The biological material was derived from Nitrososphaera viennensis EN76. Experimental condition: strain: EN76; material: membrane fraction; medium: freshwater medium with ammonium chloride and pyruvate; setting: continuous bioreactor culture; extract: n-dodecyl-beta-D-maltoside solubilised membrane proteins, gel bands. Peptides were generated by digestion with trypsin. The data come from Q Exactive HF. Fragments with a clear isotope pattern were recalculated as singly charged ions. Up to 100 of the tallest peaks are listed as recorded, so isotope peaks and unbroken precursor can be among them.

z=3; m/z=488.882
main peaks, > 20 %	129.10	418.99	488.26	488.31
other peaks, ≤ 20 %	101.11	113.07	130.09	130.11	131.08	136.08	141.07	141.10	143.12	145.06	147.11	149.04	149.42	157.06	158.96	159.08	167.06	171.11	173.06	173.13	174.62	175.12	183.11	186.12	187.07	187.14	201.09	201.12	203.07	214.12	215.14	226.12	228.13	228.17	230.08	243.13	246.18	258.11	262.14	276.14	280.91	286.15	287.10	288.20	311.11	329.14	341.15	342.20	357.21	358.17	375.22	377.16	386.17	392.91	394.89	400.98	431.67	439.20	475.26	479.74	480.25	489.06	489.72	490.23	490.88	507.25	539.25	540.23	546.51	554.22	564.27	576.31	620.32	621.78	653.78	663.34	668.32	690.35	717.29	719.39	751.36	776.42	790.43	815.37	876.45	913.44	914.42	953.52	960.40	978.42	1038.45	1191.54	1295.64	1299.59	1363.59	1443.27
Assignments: 129.10 (y1-H2O) | 262.14 (y2) | 147.11 (y1) | 159.08 (b2) | 978.42 (y7) | 136.08 (immonium Y) | 1363.59 (y11) | 1299.59 (y11-CH4SO) | 130.09 (y1-NH3) | 131.08 (a2) | 287.10 (internal GDN) | 914.42 (y7-CH4SO) | 377.16 (y3) | 540.23 (y4) | 668.32 (y5) | 539.25 (y8 2+) | 141.07 (b2-H2O) | 815.37 (y6) | 751.36 (y6-CH4SO) | 1191.54 (y9) | 507.25 (y8-CH4SO 2+) | 386.17 (internal GDNV) | 329.14 (internal DNV) | 439.20 (internal YM(ox)K) | 960.40 (y7-H2O) | 653.78 (y10 2+) | 621.78 (y10-CH4SO 2+) | 130.11 (y1-H2O 13C) | 101.11 (immonium K)
Potential peptides:
1. TGDNVYM(ox)KYN(deam)DK 0.99
PTMs: oxidation on M7 and deamidation on N10 | Monoisotopic mass: 1463.6239 Da | Intensity explained: 31% | Bonds covered: 11 of 11 | Source protein: Uncharacterized protein (NVIE_016740, A0A060HS03) | Residues: 1046-1057 | Observed mass: 1463.624 Da | Order not fixed by the main ion series: none